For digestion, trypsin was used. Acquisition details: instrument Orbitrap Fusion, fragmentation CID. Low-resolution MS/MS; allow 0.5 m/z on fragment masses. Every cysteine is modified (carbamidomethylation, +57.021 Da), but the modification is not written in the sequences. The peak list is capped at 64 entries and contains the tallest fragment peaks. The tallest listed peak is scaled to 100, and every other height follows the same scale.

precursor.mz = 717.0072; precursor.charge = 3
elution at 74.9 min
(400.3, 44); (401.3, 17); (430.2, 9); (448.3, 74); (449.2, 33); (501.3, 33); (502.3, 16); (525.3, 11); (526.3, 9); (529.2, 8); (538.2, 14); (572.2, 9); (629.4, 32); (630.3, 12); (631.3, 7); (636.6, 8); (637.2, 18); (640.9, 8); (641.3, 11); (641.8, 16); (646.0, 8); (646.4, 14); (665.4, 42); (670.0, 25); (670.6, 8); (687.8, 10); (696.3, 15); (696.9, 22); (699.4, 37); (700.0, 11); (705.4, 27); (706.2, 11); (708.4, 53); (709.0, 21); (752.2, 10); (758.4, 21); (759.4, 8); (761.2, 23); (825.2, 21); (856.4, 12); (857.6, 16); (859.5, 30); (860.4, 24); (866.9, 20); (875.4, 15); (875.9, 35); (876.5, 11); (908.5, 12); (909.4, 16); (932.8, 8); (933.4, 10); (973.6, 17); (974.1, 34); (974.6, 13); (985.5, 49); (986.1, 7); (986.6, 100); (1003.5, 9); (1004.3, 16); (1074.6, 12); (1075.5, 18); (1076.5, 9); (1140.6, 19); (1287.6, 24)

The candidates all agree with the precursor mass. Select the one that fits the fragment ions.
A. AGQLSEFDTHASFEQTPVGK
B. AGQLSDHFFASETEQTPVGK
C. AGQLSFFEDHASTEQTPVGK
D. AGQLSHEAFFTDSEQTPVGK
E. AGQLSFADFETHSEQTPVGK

Candidate B, AGQLSDHFFASETEQTPVGK.

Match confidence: almost certain
Matched peaks: b9-H2O 985.5, y4 400.3, y5 501.3, y6 629.4, y8 859.5, y7 758.4, b15(2+) 825.2, y10 1075.5, y4+i 401.3, b18(2+) 973.6, b13(2+) 696.3, b16(2+) 875.4, y10(2+) or b10(2+) 538.2, b10 1074.6, y6+i 630.3, b8 856.4, b9 1003.5, y10+i 1076.5, y7+i 759.4, b12(2+) 646.0